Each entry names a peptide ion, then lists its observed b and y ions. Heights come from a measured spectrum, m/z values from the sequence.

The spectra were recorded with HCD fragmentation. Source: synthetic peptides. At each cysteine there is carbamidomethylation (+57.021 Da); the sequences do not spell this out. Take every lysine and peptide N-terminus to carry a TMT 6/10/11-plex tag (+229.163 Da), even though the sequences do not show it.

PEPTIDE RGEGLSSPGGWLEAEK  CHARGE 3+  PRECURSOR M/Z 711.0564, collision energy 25
286.671,5 (b_3++)
353.203,1 (y_4++)
371.724,2 (b_5++)
376.276,23 (y_1)
409.745,5 (y_5++)
415.240,3 (b_6++)
458.756,13 (b_7++)
505.318,26 (y_2)
507.283,2 (b_8++)
535.793,7 (b_9++)
564.304,14 (b_10++)
572.335,2 (b_3)
576.355,60 (y_3)
608.332,31 (y_9++)
651.848,4 (y_10++)
657.344,69 (b_11++)
695.364,2 (y_11++)
705.398,100 (y_4)
713.886,73 (b_12++)
778.407,74 (b_13++)
813.925,28 (b_14++)
818.482,31 (y_5)
878.447,17 (b_15++)
916.505,15 (b_7)
1004.561,4 (y_6)
1061.583,3 (y_7)
1070.579,4 (b_9)
1118.604,5 (y_8)
1127.601,10 (b_10)
1215.657,6 (y_9)
1313.680,8 (b_11)
1559.827,1 (y_13)

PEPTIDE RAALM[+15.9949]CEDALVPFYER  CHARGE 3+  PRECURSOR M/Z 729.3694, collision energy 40
175.119,38 (y_1)
193.639,3 (b_1++)
229.158,1 (b_2++)
264.676,5 (b_3++)
304.162,5 (y_2)
321.218,5 (b_4++)
356.177,9 (y_5++)
386.271,3 (b_1)
394.736,3 (b_5++)
457.308,2 (b_2)
467.225,11 (y_3)
528.346,5 (b_3)
539.273,3 (b_7++)
596.786,41 (b_8++)
614.293,17 (y_4)
632.305,16 (b_9++)
641.430,7 (b_4)
688.847,6 (b_10++)
711.346,100 (y_5)
810.414,25 (y_6)
923.499,15 (y_7)
994.536,22 (y_8)
1109.563,11 (y_9)
1192.565,5 (b_8)
1238.605,5 (y_10)
1263.602,3 (b_9)
1398.636,2 (y_11)

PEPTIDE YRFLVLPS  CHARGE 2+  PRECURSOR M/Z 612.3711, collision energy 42
203.103,100 (y_2)
316.187,4 (y_3)
393.234,5 (b_1)
405.247,37 (b_4++)
454.781,33 (b_5++)
511.323,8 (b_6++)
549.335,8 (b_2)
559.850,1 (b_7++)
696.403,6 (b_3)
809.487,22 (b_4)
908.556,24 (b_5)
1021.640,5 (b_6)

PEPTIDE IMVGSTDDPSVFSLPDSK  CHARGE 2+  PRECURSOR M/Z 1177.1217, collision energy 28
343.254,20 (b_1)
376.276,7 (y_1)
463.308,49 (y_2)
474.295,20 (b_2)
573.363,22 (b_3)
675.387,80 (y_4)
788.472,7 (y_5)
818.464,10 (b_6)
875.504,15 (y_6)
933.491,39 (b_7)
1022.572,17 (y_7)
1048.518,100 (b_8)
1305.725,85 (y_10)
1331.671,10 (b_11)
1420.752,22 (y_11)
1478.740,7 (b_12)
1678.856,10 (b_14)
1890.936,10 (b_16)

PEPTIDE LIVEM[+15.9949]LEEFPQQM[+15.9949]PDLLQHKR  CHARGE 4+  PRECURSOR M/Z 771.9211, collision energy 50
175.119,15 (y_1)
335.222,1 (y_3++)
343.254,66 (b_1)
399.251,2 (y_4++)
455.793,3 (y_5++)
456.338,88 (b_2)
512.335,20 (y_6++)
532.377,5 (y_2)
555.407,68 (b_3)
569.848,2 (y_7++)
618.375,13 (y_8++)
669.436,6 (y_3)
684.449,100 (b_4)
797.494,5 (y_4)
831.485,26 (b_5)
910.578,4 (y_5)
944.569,3 (b_6)
1023.662,12 (y_6)
1073.611,2 (b_7)
1138.689,5 (y_7)
1202.654,1 (b_8)
1235.742,12 (y_8)